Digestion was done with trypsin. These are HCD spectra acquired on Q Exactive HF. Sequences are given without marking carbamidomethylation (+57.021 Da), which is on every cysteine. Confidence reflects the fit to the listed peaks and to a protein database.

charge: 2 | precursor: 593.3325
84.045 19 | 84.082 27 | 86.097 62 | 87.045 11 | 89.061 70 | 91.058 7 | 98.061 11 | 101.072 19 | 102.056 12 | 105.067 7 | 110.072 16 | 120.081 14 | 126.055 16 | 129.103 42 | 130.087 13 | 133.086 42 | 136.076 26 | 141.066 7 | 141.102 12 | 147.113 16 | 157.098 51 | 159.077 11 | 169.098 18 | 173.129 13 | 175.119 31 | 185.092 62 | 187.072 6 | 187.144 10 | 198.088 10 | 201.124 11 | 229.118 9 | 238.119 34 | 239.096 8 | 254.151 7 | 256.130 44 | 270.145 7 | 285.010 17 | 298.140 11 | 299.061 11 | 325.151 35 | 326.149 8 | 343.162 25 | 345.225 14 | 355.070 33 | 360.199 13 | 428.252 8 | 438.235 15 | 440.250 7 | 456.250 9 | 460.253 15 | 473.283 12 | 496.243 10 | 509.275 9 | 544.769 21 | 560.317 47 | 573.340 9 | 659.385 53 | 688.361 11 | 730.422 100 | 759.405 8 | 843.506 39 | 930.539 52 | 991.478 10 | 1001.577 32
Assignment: SPASLAVSLGQR, probability 0.99
Mods: none
Chemical formula: C50H88N16O17
Explained intensity: 60%
Cleavages seen: 9 of 11
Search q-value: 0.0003
Neutral mass: 1184.650 Da
Residues whose order the peaks leave open: S1-P2, G10-Q11
Assignments: y7 730.422 | L/I immonium 86.097 | b2 185.092 | y6 659.385 | y9 930.539 | a2 157.098 | y5 560.317 | b3 256.130 | y8 843.506 | b4-H2O 325.151 | b3-H2O 238.119 | y10 1001.577 | y1 175.119 | b4 343.162 | Q immonium 101.072 | Q-NH3 immonium 84.045 | int PA 169.098 | b5-H2O 438.235 | int SL-CO 173.129 | y3 360.199 | int PA-CO 141.102 | y4 473.283 | int AS 159.077 | int SL 201.124 | b6-H2O 509.275 | b5 456.250 | a5 428.252 | int PASLA 440.250 | int AS-H2O 141.066